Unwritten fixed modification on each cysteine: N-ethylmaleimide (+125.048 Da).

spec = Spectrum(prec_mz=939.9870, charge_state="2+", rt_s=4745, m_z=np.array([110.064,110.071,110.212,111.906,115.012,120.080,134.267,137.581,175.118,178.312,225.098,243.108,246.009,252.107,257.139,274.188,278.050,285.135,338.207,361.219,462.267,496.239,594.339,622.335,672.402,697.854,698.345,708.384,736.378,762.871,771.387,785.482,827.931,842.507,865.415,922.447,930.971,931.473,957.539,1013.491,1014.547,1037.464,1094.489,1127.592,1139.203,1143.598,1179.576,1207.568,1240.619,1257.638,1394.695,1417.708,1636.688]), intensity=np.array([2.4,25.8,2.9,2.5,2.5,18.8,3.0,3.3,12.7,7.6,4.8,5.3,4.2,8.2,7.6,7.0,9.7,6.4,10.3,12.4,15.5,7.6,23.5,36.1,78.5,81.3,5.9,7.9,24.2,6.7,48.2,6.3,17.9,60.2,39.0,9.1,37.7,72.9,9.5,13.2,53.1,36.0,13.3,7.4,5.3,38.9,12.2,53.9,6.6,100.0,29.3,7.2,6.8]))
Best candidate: [Gln->pyro-Glu]-QIIFHNEGDGLPITSVR
Conf.: very high, 99%
Elemental formula: C84H131N23O26 | Matched intensity: 92% | Cleavages seen: 14 of 16 | Neutral mass: 1877.959 Da
Peak labels: {"immonium H": 110.071, "immonium F": 120.080, "y(1)": 175.118, "int(HN)": 252.107, "int(FH-28)": 257.139, "y(2)": 274.188, "int(FH)": 285.135, "b(3)": 338.207, "y(3)": 361.219, "y(4)": 462.267, "a(5)": 594.339, "b(5)": 622.335, "y(6)": 672.402, "y(13)^2": 697.854, "a(6)": 708.384, "b(6)": 736.378, "y(14)-17^2": 762.871, "y(14)^2": 771.387, "y(7)": 785.482, "y(15)^2": 827.931, "y(8)": 842.507, "b(7)": 865.415, "b(8)": 922.447, "parent-18^2": 930.971, "parent-17^2": 931.473, "y(9)": 957.539, "y(10)": 1014.547, "b(9)": 1037.464, "b(10)": 1094.489, "y(11)": 1143.598, "a(11)": 1179.576, "b(11)": 1207.568, "y(12)-17": 1240.619, "y(12)": 1257.638, "y(13)": 1394.695, "b(13)": 1417.708}

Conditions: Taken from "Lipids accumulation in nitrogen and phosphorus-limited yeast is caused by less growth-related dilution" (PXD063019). The study covers Yarrowia lipolytica and Rhodotorula toruloides. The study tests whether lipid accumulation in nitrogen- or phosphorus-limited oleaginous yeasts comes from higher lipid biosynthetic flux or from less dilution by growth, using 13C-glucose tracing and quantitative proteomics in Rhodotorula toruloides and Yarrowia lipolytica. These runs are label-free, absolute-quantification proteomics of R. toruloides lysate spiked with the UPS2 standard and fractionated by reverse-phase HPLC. The sample: strain: IFO0880; material: cells; method: label-free data-dependent acquisition, Orbitrap Fusion Lumos. The peptides come from proteins digested with trypsin. These are HCD spectra.